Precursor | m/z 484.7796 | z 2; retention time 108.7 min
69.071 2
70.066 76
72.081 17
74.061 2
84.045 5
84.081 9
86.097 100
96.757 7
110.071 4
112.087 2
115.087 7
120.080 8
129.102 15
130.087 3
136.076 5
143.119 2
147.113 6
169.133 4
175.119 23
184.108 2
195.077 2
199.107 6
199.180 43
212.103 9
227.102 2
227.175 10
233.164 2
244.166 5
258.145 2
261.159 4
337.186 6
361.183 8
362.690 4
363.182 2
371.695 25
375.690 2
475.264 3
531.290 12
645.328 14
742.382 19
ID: IIPNGIADR 0.99
Precursor error: -0.4 ppm | Explained intensity: 73% | Bonds covered: 5 of 8 | Order not shown by the fragments: G5-I6, A7-D8
Ions assigned:
imm. P	70.066
imm. L/I	86.097
imm. R-NH3	112.087
y1	175.119
internal-PN-CO	184.108
a2	199.180
internal-PN	212.103
b2	227.175
y3	361.183
y7-H2O²⁺	362.690
y7-NH3²⁺	363.182
y7²⁺	371.695
y5	531.290
y6	645.328
y7	742.382

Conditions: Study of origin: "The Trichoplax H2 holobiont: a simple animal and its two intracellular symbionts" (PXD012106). Sample species: Trichoplax sp. H2. Recorded for this sample: material: whole animals. Proteins were cut into peptides with trypsin. Instrument used: Q Exactive. Fragmentation used: HCD.